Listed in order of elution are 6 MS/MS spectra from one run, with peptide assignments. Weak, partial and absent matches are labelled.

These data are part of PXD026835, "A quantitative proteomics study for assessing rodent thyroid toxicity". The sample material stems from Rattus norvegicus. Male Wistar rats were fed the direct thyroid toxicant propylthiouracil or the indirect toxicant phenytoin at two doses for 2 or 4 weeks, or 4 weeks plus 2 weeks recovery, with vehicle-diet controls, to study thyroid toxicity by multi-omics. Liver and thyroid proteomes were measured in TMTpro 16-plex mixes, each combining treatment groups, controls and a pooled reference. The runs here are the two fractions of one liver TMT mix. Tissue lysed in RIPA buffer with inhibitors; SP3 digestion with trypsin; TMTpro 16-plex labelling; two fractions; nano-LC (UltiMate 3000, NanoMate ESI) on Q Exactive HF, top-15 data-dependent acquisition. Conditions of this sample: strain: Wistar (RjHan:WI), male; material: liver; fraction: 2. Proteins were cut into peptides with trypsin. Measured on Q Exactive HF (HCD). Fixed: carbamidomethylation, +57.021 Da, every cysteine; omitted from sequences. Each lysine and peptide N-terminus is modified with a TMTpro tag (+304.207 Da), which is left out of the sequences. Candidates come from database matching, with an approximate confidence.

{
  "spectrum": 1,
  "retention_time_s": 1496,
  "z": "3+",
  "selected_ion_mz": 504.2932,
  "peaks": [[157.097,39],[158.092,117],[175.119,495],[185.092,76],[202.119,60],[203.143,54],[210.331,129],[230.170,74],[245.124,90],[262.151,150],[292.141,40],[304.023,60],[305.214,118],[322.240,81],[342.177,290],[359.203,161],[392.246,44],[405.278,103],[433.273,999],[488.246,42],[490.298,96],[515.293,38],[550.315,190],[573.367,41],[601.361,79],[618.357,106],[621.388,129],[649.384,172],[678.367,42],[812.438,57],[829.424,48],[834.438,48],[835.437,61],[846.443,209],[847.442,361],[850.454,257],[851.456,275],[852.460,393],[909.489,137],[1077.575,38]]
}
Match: QPAPGHQTTLR isolated at M+1 (90%)
Matched intensity: 40%
Neutral mass: 1509.858 Da (M+1 peak)
Peak annotations: b1 = 433.273 | y1 = 175.119 | y8 = 909.489 | intact tag = 305.214 | y1-NH3 = 158.092 | y5 = 618.357 | a1 = 405.278 | y4 = 490.298 | b3 = 601.361 | y7 = 812.438 | a3 = 573.367 | int PGH = 292.141 | y10 = 1077.575

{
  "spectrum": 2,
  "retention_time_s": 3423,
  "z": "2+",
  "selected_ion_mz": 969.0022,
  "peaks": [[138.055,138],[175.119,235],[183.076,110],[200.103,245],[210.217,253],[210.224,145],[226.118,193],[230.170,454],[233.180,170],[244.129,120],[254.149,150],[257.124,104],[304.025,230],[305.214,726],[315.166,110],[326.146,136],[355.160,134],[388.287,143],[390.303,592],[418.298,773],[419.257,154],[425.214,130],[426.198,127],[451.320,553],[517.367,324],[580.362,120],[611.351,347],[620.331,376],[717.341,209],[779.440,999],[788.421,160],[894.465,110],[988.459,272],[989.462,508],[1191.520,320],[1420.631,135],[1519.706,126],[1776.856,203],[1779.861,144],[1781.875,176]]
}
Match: IVLDSDAAEYGGHQR isolated at M+2 (75%) or anything else (25%)
Neutral mass: 1935.990 Da (M+2 peak)
Peak annotations: b1 = 418.298 | intact tag = 305.214 | a1 = 390.303 | y9 M+1 = 989.462 | b2 = 517.367 | y9 = 988.459 | y1 = 175.119 | y6 = 717.341

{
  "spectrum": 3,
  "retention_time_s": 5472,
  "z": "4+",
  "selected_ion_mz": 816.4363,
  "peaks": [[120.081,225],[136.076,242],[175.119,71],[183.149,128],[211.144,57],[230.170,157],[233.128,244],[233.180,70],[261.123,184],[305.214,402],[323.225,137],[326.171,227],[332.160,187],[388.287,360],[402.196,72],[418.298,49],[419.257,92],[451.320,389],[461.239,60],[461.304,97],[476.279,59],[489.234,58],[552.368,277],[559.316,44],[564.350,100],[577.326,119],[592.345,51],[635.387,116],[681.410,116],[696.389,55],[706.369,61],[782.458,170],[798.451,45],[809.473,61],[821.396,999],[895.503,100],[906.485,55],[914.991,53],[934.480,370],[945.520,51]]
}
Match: NGTEDLPYAMKPIDYYTETK isolated at M+1 (99%)
Matched intensity: 77%
Neutral mass: 3261.716 Da (M+1 peak)
Peak annotations: b5 = 821.396 | intact tag = 305.214 | y1 = 451.320 | b6 = 934.480 | y2 = 552.368 | int PY-CO = 233.128 | Y immonium = 136.076 | int DLP = 326.171 | int PYA = 332.160 | int PY = 261.123 | y4 = 782.458 | int LP-CO = 183.149 | b3 = 577.326 | int AMK = 635.387 | y3 = 681.410 | int MK = 564.350 | int PYAMK = 895.503 | b1 = 419.257 | b4 = 706.369 | b2 = 476.279 | int DLPY = 489.234 | int LP = 211.144 | b11-NH3^2+ = 906.485 | b11^2+ = 914.991 | y5 = 945.520 | int YAMK = 798.451 | b3-H2O = 559.316

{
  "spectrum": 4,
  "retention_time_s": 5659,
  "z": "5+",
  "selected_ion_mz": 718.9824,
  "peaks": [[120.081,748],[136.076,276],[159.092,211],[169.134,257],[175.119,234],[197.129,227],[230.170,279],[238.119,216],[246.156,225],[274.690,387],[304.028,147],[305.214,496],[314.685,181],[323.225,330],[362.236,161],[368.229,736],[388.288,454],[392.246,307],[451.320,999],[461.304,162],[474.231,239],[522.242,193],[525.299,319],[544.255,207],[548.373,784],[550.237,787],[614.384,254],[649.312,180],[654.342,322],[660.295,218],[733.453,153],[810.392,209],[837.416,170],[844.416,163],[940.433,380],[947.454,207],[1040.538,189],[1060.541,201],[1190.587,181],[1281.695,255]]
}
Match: GYEN(deam)GNFVGPTIISNVKPSMTCYK isolated at M+1 (50%) or GYENGN(deam)FVGPTIISNVKPSMTCYK isolated at M+1 (15%) or anything else (35%)
Neutral mass: 3589.876 Da (M+1 peak)
Peak annotations (top candidate): y1 = 451.320 | F immonium = 120.081 | intact tag = 305.214 | b6 = 940.433 | b3 = 654.342 | b2 = 525.299 | Y immonium = 136.076 | y2 = 614.384 | y7 = 1190.587 | b1 = 362.236 | int SNVK = 733.453

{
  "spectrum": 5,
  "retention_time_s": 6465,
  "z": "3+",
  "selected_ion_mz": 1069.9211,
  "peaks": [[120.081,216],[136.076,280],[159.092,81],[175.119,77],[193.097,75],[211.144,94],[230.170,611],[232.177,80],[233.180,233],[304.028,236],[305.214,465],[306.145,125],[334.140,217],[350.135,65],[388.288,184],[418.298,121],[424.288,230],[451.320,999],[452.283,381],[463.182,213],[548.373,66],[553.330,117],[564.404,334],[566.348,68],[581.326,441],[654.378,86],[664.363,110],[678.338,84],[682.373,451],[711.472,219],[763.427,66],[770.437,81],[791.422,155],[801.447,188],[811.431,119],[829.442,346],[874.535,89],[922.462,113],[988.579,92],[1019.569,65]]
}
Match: FETFPTSVSKDELENYFIK isolated at M+1 (99%)
Matched intensity: 62%
Neutral mass: 3206.741 Da (M+1 peak)
Peak annotations: y1 = 451.320 | intact tag = 305.214 | b3 = 682.373 | b2 = 581.326 | b1 = 452.283 | b4 = 829.442 | y2 = 564.404 | Y immonium = 136.076 | a1 = 424.288 | y3 = 711.472 | F immonium = 120.081 | a4 = 801.447 | b4-H2O = 811.431 | a2 = 553.330 | b3-H2O = 664.363 | y5 = 988.579 | y4 = 874.535 | a3 = 654.378

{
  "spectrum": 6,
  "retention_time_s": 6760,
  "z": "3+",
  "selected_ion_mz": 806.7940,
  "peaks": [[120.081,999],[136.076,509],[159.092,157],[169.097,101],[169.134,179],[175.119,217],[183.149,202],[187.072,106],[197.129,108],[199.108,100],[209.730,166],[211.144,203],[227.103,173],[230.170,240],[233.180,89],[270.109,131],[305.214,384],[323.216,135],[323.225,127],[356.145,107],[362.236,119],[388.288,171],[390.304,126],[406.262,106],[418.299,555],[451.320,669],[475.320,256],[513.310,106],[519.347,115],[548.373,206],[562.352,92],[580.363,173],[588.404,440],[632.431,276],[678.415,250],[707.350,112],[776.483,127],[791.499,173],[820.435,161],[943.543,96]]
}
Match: TILFDTFVNDVAPVEK isolated at M+2 (80%) or anything else (20%)
Neutral mass: 2417.360 Da (M+2 peak)
Peak annotations: F immonium = 120.081 | y1 = 451.320 | intact tag = 305.214 | b3 = 632.431 | y2 = 580.363 | y4 = 776.483 | b2 = 519.347 | b1 = 406.262 | y2-H2O = 562.352